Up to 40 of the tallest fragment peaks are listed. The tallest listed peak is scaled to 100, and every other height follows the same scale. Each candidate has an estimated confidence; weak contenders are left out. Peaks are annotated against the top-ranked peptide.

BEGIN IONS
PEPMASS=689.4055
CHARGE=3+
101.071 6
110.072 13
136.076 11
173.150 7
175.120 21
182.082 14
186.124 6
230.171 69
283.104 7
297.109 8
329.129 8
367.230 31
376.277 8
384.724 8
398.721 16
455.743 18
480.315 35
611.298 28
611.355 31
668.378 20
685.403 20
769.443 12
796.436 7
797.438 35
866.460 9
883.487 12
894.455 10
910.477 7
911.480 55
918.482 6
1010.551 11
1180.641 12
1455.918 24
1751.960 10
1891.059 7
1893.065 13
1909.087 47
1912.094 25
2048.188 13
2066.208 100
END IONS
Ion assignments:
2066.208 p+
230.171 whole tag
611.298 y5+
1455.918 b7+
175.120 y1+
1180.641 y8+
Peptide: [+229.1629]-GLEK[+229.1629]PK[+229.1629]DMGFTR
ID confidence: good, 90%
Modifications: a TMT 6/10/11-plex tag on the N-terminus, a TMT 6/10/11-plex tag on K4 and a TMT 6/10/11-plex tag on K6 | Chemical formula: C84[13C]12H159N20[15N]3O24S | Intensity explained: 32% | Backbone bonds with an ion: 3 of 11 | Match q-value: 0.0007 | Source protein: Calcium uptake protein 1, mitochondrial (MICU1, Q9BPX6) | Location: 444-455 | Protein's organism: Homo sapiens | Order not fixed by the main ion series: G1-K4, P5-D7, M8-T11

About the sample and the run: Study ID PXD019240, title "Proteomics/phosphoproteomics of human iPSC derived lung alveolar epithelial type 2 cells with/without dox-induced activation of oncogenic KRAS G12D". Organism: Homo sapiens. Conditions of this sample: strain: iPSC line with NKX2-1 GFP and SFTPC tdTomato reporters; material: iPSC-derived alveolar epithelial type 2 cells; genotype: doxycycline-inducible KRAS G12D in AAVS1; extract: whole proteome; tmt mix: doxycycline vs vehicle. Digestion protease: trypsin. What were the spectra measured on? Q Exactive HF-X. Peaks come from MaxQuant's processed lists, in which most multiply charged fragments are given as 1+.